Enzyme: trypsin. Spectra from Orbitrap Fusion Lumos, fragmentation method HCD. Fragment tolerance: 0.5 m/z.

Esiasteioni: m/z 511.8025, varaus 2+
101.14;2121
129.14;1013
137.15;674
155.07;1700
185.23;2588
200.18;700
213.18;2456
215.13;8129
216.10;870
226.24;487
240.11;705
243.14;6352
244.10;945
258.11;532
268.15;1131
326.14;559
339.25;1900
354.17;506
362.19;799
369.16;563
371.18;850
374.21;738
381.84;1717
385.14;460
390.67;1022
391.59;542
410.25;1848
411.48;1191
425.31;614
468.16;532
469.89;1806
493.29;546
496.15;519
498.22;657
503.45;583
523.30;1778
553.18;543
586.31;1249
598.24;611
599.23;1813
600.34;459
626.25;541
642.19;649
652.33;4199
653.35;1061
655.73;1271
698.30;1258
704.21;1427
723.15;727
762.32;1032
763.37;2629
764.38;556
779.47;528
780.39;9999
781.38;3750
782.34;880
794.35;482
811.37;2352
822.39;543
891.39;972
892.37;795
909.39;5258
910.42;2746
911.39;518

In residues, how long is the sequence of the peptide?
Number of residues: 9.

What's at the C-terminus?
K, that is, lysine.

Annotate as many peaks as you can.
155.07 [y_1] | 268.15 [y_2] | 339.25 [y_3] | 410.25 [y_4] | 523.30 [y_5] | 652.33 [y_6] | 780.39 [y_7] | 390.67 [y_7++] | 909.39 [y_8] | 243.14 [b_2] | 371.18 [b_3] | 137.15 [y_1-H2O] | 763.37 [y_7-NH3] | 381.84 [y_7-H2O++] | 354.17 [b_3-NH3] | 215.13 [a_2] | 653.35 [y_6 isotope] | 764.38 [y_7-NH3 isotope] | 781.38 [y_7 isotope] | 910.42 [y_8 isotope]

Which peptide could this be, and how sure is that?
  IEQELAAIK[Label:13C(6)15N(2)] - very high, 99%